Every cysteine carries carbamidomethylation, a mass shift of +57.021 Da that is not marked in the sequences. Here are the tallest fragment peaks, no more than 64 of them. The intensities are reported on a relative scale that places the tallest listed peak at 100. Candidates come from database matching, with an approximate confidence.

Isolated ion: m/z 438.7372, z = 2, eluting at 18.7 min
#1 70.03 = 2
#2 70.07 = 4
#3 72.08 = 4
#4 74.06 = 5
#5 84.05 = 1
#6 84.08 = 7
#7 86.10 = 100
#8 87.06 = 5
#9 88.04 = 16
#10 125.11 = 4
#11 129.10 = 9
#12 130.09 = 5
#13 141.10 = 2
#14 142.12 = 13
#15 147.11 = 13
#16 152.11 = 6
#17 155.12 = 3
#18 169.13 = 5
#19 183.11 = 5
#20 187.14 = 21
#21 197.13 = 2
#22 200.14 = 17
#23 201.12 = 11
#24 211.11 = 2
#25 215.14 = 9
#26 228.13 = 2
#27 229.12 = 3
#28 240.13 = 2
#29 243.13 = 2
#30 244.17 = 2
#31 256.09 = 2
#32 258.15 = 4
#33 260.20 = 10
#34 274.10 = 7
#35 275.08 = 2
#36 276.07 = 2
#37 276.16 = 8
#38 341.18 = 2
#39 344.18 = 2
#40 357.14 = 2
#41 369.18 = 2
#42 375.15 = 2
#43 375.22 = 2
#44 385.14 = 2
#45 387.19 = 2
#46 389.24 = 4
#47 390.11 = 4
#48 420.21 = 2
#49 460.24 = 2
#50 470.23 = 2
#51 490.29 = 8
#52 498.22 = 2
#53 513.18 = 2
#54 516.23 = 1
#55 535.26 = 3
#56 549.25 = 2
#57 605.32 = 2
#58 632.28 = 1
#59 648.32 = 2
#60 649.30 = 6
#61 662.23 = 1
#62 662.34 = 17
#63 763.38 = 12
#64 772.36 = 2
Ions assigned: y1 147.11, y2 276.16, y3 389.24, y4 490.29, y5 605.32, y6 662.34, y7 763.38, b2 215.14, b4 387.19, y1-H2O 129.10, y1-NH3 130.09, y2-H2O 258.15, b2-H2O 197.13, b4-H2O 369.18, b5-H2O 470.23, a2 187.14, a3 244.17, internal-LE 243.13, internal-TGD-H2O 256.09, internal-TGD 274.10, internal-TLE 344.18, internal-TGDT 375.15, Imm-T 74.06, Imm-E-H2O 84.05, Imm-K-NH3 84.08, Imm-L/I 86.10, Imm-D 88.04
Ranked matches:
- LTGDTLEK: 0.99
Calculated monoisotopic mass: 875.4600 Da; Explained intensity: 65%; Bonds covered: 7 of 7; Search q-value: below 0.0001; Source protein: Beta-lactamase-related domain-containing protein (FUG_LOCUS18735, A0A2H3GP30); Species: Gibberella zeae; Order not shown by the fragments: none

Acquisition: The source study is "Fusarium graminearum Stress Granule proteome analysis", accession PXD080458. Sample species: Fusarium graminearum. Experimental condition: extract: stress granule-enriched fraction. Enzyme used for proteolysis: trypsin. Data acquired on Q Exactive.